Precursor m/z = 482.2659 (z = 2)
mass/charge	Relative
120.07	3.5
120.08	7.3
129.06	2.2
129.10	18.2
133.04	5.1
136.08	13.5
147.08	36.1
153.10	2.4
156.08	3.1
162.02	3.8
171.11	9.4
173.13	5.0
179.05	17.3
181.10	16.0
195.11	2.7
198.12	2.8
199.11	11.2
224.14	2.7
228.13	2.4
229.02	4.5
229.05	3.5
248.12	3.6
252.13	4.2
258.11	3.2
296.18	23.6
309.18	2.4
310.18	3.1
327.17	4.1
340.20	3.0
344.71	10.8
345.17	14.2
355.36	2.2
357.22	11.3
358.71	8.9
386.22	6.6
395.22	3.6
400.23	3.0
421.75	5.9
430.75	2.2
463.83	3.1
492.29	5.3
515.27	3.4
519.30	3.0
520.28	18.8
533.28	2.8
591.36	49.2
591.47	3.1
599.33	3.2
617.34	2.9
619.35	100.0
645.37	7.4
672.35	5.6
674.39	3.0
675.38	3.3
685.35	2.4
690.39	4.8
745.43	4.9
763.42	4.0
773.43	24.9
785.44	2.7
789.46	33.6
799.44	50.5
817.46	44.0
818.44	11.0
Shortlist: {"SLRYVPTAG": "99%"}
PTMs: none | Error: -1.3 ppm | Explained intensity: 66% | Bond coverage: 6 of 8
Peak identities: {"619.35": "b5", "799.44": "b7-H2O", "591.36": "a5", "817.46": "b7", "147.08": "y2", "789.46": "a7", "520.28": "b4", "181.10": "PT-H2O internal", "345.17": "y4", "136.08": "immonium Y", "357.22": "b3", "199.11": "PT internal", "171.11": "PT-CO internal", "358.71": "b6++", "492.29": "a4", "173.13": "a2", "252.13": "b4-NH3++", "327.17": "y4-H2O", "763.42": "y7", "248.12": "y3", "310.18": "b5++", "340.20": "b3-NH3", "400.23": "b7-H2O++", "129.06": "y2-H2O"}

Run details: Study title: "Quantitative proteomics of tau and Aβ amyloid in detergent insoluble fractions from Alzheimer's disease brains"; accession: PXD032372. Source organism: Homo sapiens. Recorded for this sample: material: frontal cortex; clinical group: Alzheimer's disease. The digesting enzyme was Lys-N. Fragment spectra were generated by HCD and measured on Orbitrap Eclipse.